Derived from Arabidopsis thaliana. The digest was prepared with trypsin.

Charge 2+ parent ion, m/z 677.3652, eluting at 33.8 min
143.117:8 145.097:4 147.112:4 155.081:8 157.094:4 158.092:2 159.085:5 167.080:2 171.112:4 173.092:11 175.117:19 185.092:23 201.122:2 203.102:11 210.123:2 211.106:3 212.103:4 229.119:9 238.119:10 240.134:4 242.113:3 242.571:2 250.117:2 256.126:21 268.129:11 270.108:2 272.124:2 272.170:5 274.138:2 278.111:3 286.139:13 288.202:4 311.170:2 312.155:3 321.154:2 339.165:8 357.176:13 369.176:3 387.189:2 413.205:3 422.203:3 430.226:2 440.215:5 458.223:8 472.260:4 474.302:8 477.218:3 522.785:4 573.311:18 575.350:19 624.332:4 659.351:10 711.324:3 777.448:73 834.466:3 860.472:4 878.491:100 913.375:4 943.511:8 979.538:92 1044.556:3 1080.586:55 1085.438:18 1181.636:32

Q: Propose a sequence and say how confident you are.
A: ATTTTTTTTSVLR (99%)

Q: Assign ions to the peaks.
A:
175.12,y1
288.20,y2
474.30,y4
575.35,y5
777.45,y7
878.49,y8
979.54,y9
1080.59,y10
1181.64,y11
173.09,b2
274.14,b3
158.09,y1-NH3
155.08,b2-H2O
256.13,b3-H2O
357.18,b4-H2O
458.22,b5-H2O
145.10,a2
185.09,int. TT-H2O
203.10,int. TT

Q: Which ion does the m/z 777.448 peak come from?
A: At m/z 777.448 the ion is y7, which denotes the last 7 residues (TTTSVLR), charge 1+.

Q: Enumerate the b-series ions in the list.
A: b2 and b3.

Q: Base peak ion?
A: Ion: y8. m/z: 878.491. Corresponds to the last 8 residues (TTTTSVLR), charge 1+.